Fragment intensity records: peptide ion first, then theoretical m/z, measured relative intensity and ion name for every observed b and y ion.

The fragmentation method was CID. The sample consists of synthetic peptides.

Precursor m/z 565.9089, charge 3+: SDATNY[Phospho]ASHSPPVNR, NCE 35
175.12 4 y_1
203.07 11 b_2
243.15 1 y_4²⁺
274.10 17 b_3
289.16 2 y_2
291.67 9 y_5²⁺
335.19 2 y_6²⁺
375.15 6 b_4
388.23 3 y_3
403.72 7 y_7²⁺
447.23 10 y_8²⁺
482.75 20 y_9²⁺
485.28 13 y_4
489.19 4 b_5
514.18 8 b_9²⁺
557.70 87 b_10²⁺
582.34 25 y_5
604.27 23 y_10²⁺
606.22 6 b_11²⁺
654.75 2 b_12²⁺
661.29 80 y_11²⁺
669.37 10 y_6
704.28 12 b_13²⁺
711.81 95 y_12²⁺
732.22 3 b_6
747.33 100 y_13²⁺
761.30 1 b_14²⁺
803.26 4 b_7
804.84 6 y_14²⁺
806.43 1 y_7
890.29 1 b_8
1114.38 2 b_10

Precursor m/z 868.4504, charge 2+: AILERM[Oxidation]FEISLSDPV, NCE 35
330.17 15 y_3
417.20 8 y_4
530.28 11 y_5
560.30 2 b_9²⁺
583.36 2 b_5
603.81 4 b_10²⁺
617.31 44 y_6
655.33 2 y_11²⁺
660.36 7 b_11²⁺
703.87 8 b_12²⁺
719.85 3 y_12²⁺
730.40 19 y_7
761.38 41 b_13²⁺
776.39 6 y_13²⁺
809.91 16 b_14²⁺
832.93 2 y_14²⁺
859.44 10 y_8
877.46 6 b_7
1006.51 28 y_9
1119.59 100 b_9
1153.54 1 y_10
1206.62 19 b_10
1309.65 2 y_11
1319.70 42 b_11
1406.73 23 b_12
1438.69 2 y_12
1521.76 94 b_13

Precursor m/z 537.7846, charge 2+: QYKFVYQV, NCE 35
246.14 16 y_2
292.13 42 b_2
392.22 22 y_6²⁺
409.21 35 y_3
415.22 7 b_6²⁺
420.22 7 b_3
479.25 100 b_7²⁺
508.28 6 y_4
655.34 7 y_5
666.36 17 b_5
783.44 14 y_6
829.42 22 b_6
957.48 7 b_7

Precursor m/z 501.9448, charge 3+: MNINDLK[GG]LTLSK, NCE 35
234.14 6 y_2
246.09 14 b_2
347.23 8 y_3
359.17 5 b_3
402.25 29 y_6²⁺
448.28 21 y_4
458.79 29 y_7²⁺
472.24 6 b_7²⁺
473.22 3 b_4
516.31 4 y_8²⁺
561.36 42 y_5
573.33 21 y_9²⁺
579.30 2 b_9²⁺
588.24 12 b_5
629.87 48 y_10²⁺
635.84 2 b_10²⁺
679.36 8 b_11²⁺
686.89 100 y_11²⁺
701.33 11 b_6
803.50 9 y_6
916.58 1 y_7
943.47 1 b_7
1031.61 1 y_8
1145.65 2 y_9

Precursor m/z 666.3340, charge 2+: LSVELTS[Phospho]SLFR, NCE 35
201.12 9 b_2
300.19 7 b_3
322.19 100 y_2
345.15 4 y_5²⁺
395.68 4 y_6²⁺
429.23 31 b_4
435.27 22 y_3
452.22 7 y_7²⁺
516.74 20 y_8²⁺
522.30 66 y_4
542.32 34 b_5
566.28 70 y_9²⁺
609.79 31 y_10²⁺
643.37 38 b_6
689.30 52 y_5
790.35 86 y_6
810.36 3 b_7
897.40 4 b_8
903.43 74 y_7
1010.48 12 b_9
1032.48 44 y_8
1131.54 12 y_9
1157.55 16 b_10
1218.58 5 y_10

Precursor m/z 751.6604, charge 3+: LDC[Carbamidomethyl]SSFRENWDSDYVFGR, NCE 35
229.12 4 b_2
232.14 3 y_2
321.17 2 y_5²⁺
378.69 1 y_6²⁺
379.21 23 y_3
389.15 10 b_3
422.20 2 y_7²⁺
433.69 2 b_7²⁺
476.18 5 b_4
478.28 31 y_4
479.72 9 y_8²⁺
498.22 3 b_8²⁺
555.24 12 b_9²⁺
563.21 4 b_5
572.76 12 y_9²⁺
629.78 10 y_10²⁺
641.34 49 y_5
648.28 30 b_10²⁺
694.30 12 y_11²⁺
705.79 65 b_11²⁺
710.28 9 b_6
756.37 8 y_6
772.35 15 y_12²⁺
806.82 35 b_13²⁺
843.40 52 y_7
845.88 24 y_13²⁺
866.38 8 b_7
888.35 20 b_14²⁺
889.40 50 y_14²⁺
932.92 72 y_15²⁺
937.89 14 b_15²⁺
958.43 53 y_8
995.43 13 b_8
1011.42 8 b_16²⁺
1012.93 100 y_16²⁺
1039.93 3 b_17²⁺
1070.44 28 y_17²⁺
1109.47 14 b_9
1144.51 15 y_9
1258.55 4 y_10
1387.59 1 y_11

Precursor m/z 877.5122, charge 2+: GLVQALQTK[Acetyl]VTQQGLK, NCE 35
270.18 1 b_3
317.22 11 y_3
398.24 2 b_4
445.28 20 y_4
469.28 11 b_5
540.82 1 b_10²⁺
573.34 27 y_5
582.36 29 b_6
643.38 2 y_11²⁺
674.38 100 y_6
678.90 1 y_12²⁺
710.42 21 b_7
742.93 24 y_13²⁺
747.92 12 b_14²⁺
773.45 62 y_7
792.46 14 y_14²⁺
804.46 6 b_15²⁺
811.47 23 b_8
849.00 3 y_15²⁺
943.56 50 y_8
981.57 29 b_9
1044.60 79 y_9
1080.64 59 b_10
1172.66 64 y_10
1181.69 26 b_11
1285.75 37 y_11
1309.75 21 b_12
1356.78 24 y_12
1437.81 23 b_13
1484.84 2 y_13
1494.83 5 b_14
1607.91 21 b_15

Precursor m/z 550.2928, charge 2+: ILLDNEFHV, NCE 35
227.18 36 b_2
255.15 3 y_2
340.26 9 b_3
402.21 7 y_3
437.21 19 y_7²⁺
455.29 5 b_4
491.75 33 b_8²⁺
493.75 9 y_8²⁺
645.30 10 y_5
760.33 26 y_6
873.41 100 y_7
982.50 7 b_8
986.49 3 y_8